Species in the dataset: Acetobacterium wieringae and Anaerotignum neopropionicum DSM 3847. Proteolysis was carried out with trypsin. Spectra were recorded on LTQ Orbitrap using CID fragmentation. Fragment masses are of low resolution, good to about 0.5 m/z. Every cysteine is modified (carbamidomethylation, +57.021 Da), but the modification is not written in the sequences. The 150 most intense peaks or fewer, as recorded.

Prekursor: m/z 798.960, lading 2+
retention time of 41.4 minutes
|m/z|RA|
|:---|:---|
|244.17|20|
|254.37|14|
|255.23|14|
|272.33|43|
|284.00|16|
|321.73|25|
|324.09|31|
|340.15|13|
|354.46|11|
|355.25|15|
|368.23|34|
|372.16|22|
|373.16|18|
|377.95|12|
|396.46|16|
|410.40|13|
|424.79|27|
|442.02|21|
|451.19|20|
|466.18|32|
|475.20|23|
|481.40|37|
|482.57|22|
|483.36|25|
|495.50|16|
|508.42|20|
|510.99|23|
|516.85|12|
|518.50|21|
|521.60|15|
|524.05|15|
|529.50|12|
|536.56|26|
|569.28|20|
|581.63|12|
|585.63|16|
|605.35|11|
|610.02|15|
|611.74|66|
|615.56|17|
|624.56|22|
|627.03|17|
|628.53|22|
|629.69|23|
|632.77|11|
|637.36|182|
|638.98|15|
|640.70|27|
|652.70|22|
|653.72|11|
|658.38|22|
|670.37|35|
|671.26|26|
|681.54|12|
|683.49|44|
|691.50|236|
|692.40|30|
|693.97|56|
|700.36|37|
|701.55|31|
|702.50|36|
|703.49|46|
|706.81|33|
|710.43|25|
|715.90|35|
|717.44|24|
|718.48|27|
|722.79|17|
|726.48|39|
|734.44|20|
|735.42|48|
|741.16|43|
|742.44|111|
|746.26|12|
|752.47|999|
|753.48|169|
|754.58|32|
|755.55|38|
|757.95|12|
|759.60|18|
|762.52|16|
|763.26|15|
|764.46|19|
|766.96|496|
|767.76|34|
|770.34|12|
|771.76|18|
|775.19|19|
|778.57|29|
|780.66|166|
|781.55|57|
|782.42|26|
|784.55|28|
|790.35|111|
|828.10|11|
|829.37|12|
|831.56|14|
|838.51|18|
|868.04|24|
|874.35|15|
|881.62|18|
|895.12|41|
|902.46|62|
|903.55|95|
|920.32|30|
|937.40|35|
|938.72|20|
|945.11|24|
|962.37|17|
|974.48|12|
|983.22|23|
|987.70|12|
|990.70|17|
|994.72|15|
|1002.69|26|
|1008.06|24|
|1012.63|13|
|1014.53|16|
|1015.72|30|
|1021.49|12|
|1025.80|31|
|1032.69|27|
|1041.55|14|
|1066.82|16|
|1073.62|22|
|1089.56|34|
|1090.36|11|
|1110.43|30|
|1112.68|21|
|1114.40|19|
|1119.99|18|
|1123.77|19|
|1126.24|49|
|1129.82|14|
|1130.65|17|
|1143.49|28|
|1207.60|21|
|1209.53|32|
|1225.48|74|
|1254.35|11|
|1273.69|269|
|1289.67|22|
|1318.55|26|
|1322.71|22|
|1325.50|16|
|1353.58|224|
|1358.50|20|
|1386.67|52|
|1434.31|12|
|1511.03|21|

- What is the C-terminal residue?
  K, lysine.

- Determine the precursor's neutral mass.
  The m/z less the proton mass (1.00728), all multiplied by 2, is 1595.905 Da.

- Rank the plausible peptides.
  LPLPSSVLSM[Oxidation]AIQPK
Chance of being right: 99%

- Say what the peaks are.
  244.17: y2
324.09: b3
372.16: y3
637.36: y12(2+)
703.49: y6
742.44: y14(2+)
790.35: y7
903.55: y8
1089.56: y10
1112.68: b11
1207.60: b12-H2O
1225.48: b12
1273.69: y12
1353.58: b13
1386.67: y13

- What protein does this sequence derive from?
  Elongation factor G (fusA_1, A0A136WF04, Anaerotignum neopropionicum), residues 396 to 410.

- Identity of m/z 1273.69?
  m/z 1273.69 is identified as y12, representing the last 12 residues (PSSVLSMAIQPK), charge 1+.

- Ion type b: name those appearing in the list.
  b3, b11, b12 and b13.

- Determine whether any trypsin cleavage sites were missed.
  No, none.